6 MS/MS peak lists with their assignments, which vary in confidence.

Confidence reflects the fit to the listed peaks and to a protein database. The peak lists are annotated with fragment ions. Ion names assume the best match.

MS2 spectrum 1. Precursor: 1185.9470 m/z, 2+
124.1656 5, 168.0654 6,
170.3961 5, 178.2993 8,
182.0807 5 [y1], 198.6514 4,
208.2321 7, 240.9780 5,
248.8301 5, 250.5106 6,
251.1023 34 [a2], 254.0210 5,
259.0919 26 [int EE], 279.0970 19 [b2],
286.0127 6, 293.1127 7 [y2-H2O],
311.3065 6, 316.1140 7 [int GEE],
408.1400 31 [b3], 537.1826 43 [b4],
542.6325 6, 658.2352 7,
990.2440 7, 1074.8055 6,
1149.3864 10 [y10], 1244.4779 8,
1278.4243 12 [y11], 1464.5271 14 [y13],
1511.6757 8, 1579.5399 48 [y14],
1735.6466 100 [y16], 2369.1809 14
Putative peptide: DYEEVGVDSVEGEGEEEGEEY + a sodium ion in place of a proton (+21.982 Da) (site open)
Chance of being right: 0.40

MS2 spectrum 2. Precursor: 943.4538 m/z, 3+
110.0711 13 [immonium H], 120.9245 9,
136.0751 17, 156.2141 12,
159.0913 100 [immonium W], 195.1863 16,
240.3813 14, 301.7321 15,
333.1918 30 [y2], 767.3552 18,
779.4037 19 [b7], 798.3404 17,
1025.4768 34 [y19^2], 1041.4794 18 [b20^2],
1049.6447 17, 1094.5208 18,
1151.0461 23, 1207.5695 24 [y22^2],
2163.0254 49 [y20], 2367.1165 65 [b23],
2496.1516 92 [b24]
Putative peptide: VDTVNHLADELINSGHSDAATIAEWK and a sodium ion in place of a proton (+21.982 Da), position not fixed by the fragments
Chance of being right: 0.40

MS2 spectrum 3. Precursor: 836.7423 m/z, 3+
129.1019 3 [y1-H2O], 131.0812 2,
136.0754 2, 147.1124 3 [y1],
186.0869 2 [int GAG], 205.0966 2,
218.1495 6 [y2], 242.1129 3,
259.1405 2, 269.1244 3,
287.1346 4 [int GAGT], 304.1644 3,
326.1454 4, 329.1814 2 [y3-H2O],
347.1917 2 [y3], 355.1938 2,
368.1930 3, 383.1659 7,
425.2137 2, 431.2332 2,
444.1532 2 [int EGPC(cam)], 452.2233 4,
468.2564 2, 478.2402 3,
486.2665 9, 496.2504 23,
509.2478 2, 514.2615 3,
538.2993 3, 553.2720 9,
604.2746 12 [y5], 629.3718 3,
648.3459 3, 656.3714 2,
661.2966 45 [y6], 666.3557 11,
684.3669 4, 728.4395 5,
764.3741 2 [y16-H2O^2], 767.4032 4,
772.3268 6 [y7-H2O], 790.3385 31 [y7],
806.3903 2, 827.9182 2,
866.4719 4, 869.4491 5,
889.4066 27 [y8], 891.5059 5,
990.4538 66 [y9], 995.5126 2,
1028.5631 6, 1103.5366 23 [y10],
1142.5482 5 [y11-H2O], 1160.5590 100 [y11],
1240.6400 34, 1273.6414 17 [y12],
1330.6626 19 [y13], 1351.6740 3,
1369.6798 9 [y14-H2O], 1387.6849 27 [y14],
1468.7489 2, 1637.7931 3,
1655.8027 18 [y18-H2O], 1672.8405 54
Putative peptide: EFTIDTKGAGTGGLGLTVEGPC(cam)EAK
Chance of being right: 0.90

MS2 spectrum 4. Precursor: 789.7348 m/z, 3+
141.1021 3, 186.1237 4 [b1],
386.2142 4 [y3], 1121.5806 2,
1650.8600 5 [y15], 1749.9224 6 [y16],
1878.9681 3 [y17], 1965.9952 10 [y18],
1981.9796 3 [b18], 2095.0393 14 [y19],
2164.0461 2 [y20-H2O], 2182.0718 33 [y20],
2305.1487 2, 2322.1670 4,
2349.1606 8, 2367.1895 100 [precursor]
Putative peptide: (cam)-KSESEVEEAAAIIAQRPDNPR
Chance of being right: 0.30
Other candidates: K(cam)SESEVEEAAAIIAQRPDNPR - 0.05

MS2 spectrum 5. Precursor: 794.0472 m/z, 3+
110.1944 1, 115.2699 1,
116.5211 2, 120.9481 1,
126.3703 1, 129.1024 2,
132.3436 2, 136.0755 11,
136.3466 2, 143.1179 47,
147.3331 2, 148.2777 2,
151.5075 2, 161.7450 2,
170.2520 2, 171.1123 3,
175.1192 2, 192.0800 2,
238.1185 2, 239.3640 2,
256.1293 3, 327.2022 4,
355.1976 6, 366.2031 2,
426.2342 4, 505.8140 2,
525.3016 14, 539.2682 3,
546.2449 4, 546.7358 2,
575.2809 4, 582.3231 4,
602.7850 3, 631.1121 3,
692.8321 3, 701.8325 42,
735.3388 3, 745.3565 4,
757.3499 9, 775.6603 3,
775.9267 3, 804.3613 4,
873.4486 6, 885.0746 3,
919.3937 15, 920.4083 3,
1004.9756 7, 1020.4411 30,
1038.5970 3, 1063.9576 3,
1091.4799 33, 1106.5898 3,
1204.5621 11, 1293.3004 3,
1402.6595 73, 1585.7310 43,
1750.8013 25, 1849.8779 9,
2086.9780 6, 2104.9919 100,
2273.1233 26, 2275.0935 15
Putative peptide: unassigned

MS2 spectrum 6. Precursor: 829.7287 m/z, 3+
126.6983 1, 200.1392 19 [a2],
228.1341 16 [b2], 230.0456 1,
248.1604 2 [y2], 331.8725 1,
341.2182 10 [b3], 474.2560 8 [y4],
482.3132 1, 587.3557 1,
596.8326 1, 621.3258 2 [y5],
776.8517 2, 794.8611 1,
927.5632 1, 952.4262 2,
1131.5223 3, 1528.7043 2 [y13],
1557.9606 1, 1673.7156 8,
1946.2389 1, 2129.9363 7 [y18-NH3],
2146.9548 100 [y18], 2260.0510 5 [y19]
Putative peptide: NLIPFDQMTIEDLNEAFPETK with a sodium ion in place of a proton (+21.982 Da); the site is not settled
Chance of being right: 0.40

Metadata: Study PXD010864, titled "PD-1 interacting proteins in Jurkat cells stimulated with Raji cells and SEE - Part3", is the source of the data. Origin (species): Homo sapiens. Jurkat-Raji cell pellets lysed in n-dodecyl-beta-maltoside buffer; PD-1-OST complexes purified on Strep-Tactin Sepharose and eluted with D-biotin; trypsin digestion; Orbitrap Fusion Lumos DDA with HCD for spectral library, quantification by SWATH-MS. Proteolysis: trypsin. Spectra were acquired on Orbitrap Fusion Lumos. Fragment peaks have been charge-reduced to 1+ wherever their charge could be determined.